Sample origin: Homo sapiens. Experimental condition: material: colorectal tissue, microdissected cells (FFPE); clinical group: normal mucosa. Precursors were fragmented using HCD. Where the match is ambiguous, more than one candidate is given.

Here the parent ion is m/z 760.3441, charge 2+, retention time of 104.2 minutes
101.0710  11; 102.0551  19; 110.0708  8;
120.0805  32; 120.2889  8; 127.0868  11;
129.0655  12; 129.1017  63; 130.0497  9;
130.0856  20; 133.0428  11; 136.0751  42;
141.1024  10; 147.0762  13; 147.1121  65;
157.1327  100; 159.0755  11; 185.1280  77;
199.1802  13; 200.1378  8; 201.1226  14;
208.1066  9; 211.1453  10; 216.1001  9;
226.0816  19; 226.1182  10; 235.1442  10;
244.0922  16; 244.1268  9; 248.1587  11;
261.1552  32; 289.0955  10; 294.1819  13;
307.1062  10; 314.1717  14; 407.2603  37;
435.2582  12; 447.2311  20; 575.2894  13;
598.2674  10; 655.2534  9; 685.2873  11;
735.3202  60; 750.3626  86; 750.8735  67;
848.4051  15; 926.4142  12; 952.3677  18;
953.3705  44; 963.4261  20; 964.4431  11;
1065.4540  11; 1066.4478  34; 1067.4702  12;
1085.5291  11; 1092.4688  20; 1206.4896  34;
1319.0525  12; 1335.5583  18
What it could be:
1. ALENEDIC[+57.0215]QWNK | secure
Molecular formula: C64H98N18O23S
Monoisotopic mass: 1518.6773 Da
Precursor mass error: -2.4 ppm
Source protein: GPI alpha-1,4-mannosyltransferase I, stabilizing subunit (PIGX, Q8TBF5)
Position in protein: 195-206
Organism: Homo sapiens
Measured neutral mass: 1518.674 Da
Residues the ladder does not order: A1-L2
Fragment annotation: 147.1121: y1 | 261.1552: y2 | 447.2311: y3 | 575.2894: y4 | 735.3202: y5 | 848.4051: y6 | 963.4261: y7 | 1092.4688: y8 | 1335.5583: y10 | 185.1280: b2 | 314.1717: b3 | 129.1017: y1-H2O | 130.0856: y1-NH3 | 244.1268: y2-NH3 | 655.2534: b6-NH3 | 157.1327: a2 | 101.0710: immonium Q | 102.0551: immonium E | 133.0428: immonium C(cam)